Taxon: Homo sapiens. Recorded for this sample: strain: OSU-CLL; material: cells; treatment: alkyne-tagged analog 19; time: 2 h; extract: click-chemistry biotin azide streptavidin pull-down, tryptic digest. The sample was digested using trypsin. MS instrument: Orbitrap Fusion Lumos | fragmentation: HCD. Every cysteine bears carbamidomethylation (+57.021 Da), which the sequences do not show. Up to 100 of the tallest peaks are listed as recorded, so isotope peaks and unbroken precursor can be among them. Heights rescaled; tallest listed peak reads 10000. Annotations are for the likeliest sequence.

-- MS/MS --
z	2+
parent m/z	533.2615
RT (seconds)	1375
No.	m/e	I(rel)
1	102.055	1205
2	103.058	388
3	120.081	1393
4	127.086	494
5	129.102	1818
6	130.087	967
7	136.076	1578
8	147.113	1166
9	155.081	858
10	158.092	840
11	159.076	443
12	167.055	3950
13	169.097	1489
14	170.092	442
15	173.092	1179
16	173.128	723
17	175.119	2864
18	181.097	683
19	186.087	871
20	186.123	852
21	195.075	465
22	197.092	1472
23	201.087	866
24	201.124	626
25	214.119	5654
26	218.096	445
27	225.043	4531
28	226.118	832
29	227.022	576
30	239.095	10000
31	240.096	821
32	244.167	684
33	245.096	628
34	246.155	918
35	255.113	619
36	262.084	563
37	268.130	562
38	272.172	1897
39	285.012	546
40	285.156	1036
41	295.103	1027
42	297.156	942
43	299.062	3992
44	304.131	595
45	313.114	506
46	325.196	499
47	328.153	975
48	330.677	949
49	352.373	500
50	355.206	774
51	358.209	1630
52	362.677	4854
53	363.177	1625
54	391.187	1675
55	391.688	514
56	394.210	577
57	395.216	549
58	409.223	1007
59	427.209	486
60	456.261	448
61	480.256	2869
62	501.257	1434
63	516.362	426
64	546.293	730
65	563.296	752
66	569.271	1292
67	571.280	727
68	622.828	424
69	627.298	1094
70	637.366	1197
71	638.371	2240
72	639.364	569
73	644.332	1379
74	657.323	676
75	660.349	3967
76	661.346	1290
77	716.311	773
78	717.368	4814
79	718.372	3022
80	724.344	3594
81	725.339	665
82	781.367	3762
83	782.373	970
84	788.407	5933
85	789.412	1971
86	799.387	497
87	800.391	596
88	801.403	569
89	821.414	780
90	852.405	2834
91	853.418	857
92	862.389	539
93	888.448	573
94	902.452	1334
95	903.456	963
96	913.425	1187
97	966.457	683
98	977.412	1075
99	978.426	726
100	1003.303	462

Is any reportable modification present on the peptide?
Yes. Mods: oxidation on M6.

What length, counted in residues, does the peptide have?
Its length is 10 residues.

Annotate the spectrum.
y(1) 175.119, y(2) 246.155, y(3) 409.223, y(4) 480.256, y(5) 627.298, y(6) 724.344, y(6)++ 362.677, y(7) 781.367, y(7)++ 391.187, y(8) 852.405, y(9) 966.457, b(2) 214.119, b(3) 285.156, y(1)-NH3 158.092, y(5)-CH4SO 563.296, y(6)-CH4SO 660.349, y(6)-CH4SO++ 330.677, y(7)-CH4SO 717.368, y(8)-CH4SO 788.407, y(9)-CH4SO 902.452, b(2)-NH3 197.092, b(3)-NH3 268.130, a(2) 186.123, internal AGP 226.118, immonium Y 136.076, y(6)++ 13C 363.177, y(7)++ 13C 391.688, y(6)-CH4SO 13C 661.346, y(7)-CH4SO 13C 718.372, y(7) 13C 782.373, y(8)-CH4SO 13C 789.412, y(9)-CH4SO 13C 903.456

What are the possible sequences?
VNAGPM(ox)AYAR 99%

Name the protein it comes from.
Dedicator of cytokinesis protein 10 (DOCK10, Q96BY6), residues 2069 to 2078.